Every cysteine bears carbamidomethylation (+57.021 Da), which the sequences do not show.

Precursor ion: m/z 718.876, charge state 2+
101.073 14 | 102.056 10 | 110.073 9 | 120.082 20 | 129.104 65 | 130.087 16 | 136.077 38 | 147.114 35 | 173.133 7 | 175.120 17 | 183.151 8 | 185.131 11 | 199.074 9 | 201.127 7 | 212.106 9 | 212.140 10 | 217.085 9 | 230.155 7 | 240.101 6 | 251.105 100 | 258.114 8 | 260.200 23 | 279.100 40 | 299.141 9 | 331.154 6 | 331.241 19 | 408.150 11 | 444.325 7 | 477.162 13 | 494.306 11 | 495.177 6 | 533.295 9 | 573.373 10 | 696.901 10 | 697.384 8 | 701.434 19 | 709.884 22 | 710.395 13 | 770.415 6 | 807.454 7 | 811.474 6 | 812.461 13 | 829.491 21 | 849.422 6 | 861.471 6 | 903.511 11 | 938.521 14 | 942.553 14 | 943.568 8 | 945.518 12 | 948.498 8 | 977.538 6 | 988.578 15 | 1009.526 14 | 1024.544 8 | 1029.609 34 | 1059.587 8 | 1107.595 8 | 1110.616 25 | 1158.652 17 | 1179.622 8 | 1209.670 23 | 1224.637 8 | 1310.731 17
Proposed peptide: DYESLQQELALK
Certainty: 99%
Molecular formula: C63H101N15O23; Calculated monoisotopic mass: 1435.7195 Da; Matched intensity: 55%; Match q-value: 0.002; Source protein: Isoform 3 of Glutaminase kidney isoform, mitochondrial (GLS, O94925-3); Neutral mass: 1435.737 Da; Termini: one end was not made by the enzyme
Ion assignments: 101.073: Imm-Q, 102.056: Imm-E, 129.104: y1-H2O, 130.087: y1-NH3, 136.077: Imm-Y, 147.114: y1, 251.105: a2, 260.200: y2, 279.100: b2, 331.241: y3, 408.150: b3, 444.325: y4, 477.162: b4-H2O, 495.177: b4, 573.373: y5, 701.434: y6, 709.884: p-H2O^2, 811.474: y7-H2O, 812.461: y7-NH3, 829.491: y7, 1029.609: y9, 1158.652: y10

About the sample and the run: Organism: Homo sapiens. Sample details: strain: HK-2; material: cells. Digestion enzyme: trypsin. Which instrument and fragmentation? Q Exactive and HCD.